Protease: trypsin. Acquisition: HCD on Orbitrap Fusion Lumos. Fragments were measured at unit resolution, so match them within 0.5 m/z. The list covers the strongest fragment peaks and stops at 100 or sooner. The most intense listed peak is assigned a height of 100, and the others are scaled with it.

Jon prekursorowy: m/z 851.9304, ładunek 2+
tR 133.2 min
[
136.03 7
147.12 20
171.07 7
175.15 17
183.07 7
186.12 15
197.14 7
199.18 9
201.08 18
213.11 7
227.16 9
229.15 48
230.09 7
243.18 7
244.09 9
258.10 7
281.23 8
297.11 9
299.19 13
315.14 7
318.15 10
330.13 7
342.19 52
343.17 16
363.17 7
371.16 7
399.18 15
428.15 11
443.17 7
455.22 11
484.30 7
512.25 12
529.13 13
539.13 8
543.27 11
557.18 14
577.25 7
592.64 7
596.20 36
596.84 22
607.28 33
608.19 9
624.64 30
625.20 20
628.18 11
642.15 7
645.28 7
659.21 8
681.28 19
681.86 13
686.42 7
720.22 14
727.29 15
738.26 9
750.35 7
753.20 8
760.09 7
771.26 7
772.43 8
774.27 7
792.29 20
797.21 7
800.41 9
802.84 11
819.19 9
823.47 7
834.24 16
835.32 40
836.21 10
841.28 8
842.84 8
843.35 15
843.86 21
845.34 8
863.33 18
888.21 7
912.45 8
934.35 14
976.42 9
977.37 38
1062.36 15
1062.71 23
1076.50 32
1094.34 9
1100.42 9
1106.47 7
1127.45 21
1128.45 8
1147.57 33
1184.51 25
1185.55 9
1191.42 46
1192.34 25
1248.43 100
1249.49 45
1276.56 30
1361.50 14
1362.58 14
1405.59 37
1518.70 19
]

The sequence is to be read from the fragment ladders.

Precursor at m/z 851.9304 and 2+, hence neutral mass 1701.846 Da.

y series, C-terminal end first, starting from the mass of water plus a proton (19.018):
y1 175.15: +156.13 = R
y3 363.17: +188.02 = a gap consistent with G + M, or S + T
y5 607.28: +244.11 = a gap consistent with D + E, or F + P, or L/I + M, or M(+15.99) + P
y6 720.22: +112.94 = L/I
y7 835.32: +115.10 = D
y8 934.35: +99.03 = V
y9 1094.34: +159.99 = C(+57.02)
y10 1191.42: +97.08 = P
y11 1248.43: +57.01 = G
y12 1361.50: +113.07 = L/I
From: last y ion; to: whole peptide (MH+); difference: 341.35 = unidentified residues

For the b series, read from the N-terminus and start from a proton (1.007):
b2 229.15: +228.14 = a gap consistent with D + L/I, or E + V, or M + P, or N + N
b3 342.19: +113.04 = L/I
b4 455.22: +113.03 = L/I
b5 512.25: +57.03 = G

Sequence with mass gaps: [gap 228.14]LLGPC(cam)VDL[gap 244.11][gap 188.02]R. L is written for L/I.

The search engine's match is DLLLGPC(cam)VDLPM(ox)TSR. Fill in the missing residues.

228.14: DL, 228.111 by calculation
244.11: PM(ox), 244.088 by calculation
188.02: TS, 188.080 by calculation
The peptide's calculated mass is 1701.843 Da.

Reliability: confident, 99%
Peaks accounted for:
m/z 175.15: y1
m/z 363.17: y3
m/z 607.28: y5
m/z 720.22: y6
m/z 835.32: y7
m/z 934.35: y8
m/z 1094.34: y9
m/z 1191.42: y10
m/z 596.20: y10^2+
m/z 1248.43: y11
m/z 624.64: y11^2+
m/z 1361.50: y12
m/z 681.28: y12^2+
m/z 229.15: b2
m/z 342.19: b3
m/z 455.22: b4
m/z 512.25: b5
m/z 244.09: y2-H2O
m/z 201.08: a2
m/z 484.30: a5
m/z 842.84: parent-H2O^2+
m/z 608.19: y5 M+1
m/z 836.21: y7 M+1
m/z 1192.34: y10 M+1
m/z 1249.49: y11 M+1
m/z 1362.58: y12 M+1